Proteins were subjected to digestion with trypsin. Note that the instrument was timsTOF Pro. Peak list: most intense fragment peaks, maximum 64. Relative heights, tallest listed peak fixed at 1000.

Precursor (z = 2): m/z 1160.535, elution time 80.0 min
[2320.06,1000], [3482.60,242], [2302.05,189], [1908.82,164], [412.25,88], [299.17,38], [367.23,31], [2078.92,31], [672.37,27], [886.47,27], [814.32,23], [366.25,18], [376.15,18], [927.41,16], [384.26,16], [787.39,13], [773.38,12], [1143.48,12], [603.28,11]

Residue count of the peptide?
Number of residues: 19.

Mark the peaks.
814.32,y_6
927.41,y_7
1143.48,y_9
1908.82,y_15
2078.92,y_17
299.17,b_3
412.25,b_4
672.37,b_6
787.39,b_7
886.47,b_8
384.26,a_4
2320.06,parent
376.15,PYD internal
603.28,PYDVQ internal

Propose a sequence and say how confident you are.
QIGIPYDVQYTDIDYMEEK
ID confidence: 0.99

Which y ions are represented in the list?
y6, y7, y9, y15 and y17.

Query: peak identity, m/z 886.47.
The identity of the m/z 886.47 peak is b_8: the first 8 residues (QIGIPYDV), charge 1+.